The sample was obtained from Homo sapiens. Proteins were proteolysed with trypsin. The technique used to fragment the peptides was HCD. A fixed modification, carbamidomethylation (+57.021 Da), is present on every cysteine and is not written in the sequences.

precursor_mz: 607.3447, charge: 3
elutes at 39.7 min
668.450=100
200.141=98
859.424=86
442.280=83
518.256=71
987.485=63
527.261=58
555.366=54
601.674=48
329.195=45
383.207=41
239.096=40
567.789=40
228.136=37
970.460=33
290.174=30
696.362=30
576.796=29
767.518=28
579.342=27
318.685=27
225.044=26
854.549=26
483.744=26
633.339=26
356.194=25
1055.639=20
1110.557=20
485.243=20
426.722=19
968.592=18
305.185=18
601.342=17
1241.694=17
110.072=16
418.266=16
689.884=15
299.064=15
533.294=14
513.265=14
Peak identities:
110.072  H immonium
290.174  b5²⁺
318.685  b6²⁺
329.195  b3
383.207  b7²⁺
426.722  b8²⁺
442.280  b4
483.744  b9²⁺
518.256  b10-H2O²⁺
527.261  b10²⁺
555.366  y5
567.789  b11-H2O²⁺
576.796  b11²⁺
579.342  b5
601.342  precursor-H2O³⁺
601.674  precursor-NH3³⁺
633.339  b12²⁺
668.450  y6
689.884  b13²⁺
767.518  y7
854.549  y8
968.592  y9
1241.694  y12
Putative IDs:
* RTALHGESNSVLIIGPR, 99%
Modifications: none | Error: +3.2 ppm | Share of listed intensity explained: 60% | Bond coverage: 11 of 16 | From protein: Origin recognition complex subunit 4 (ORC4, O43929) | Position in protein: 53-69 | Taxon: Homo sapiens | Measured neutral mass: 1819.012 Da | Order taken from the database: R1-A3, I14-R17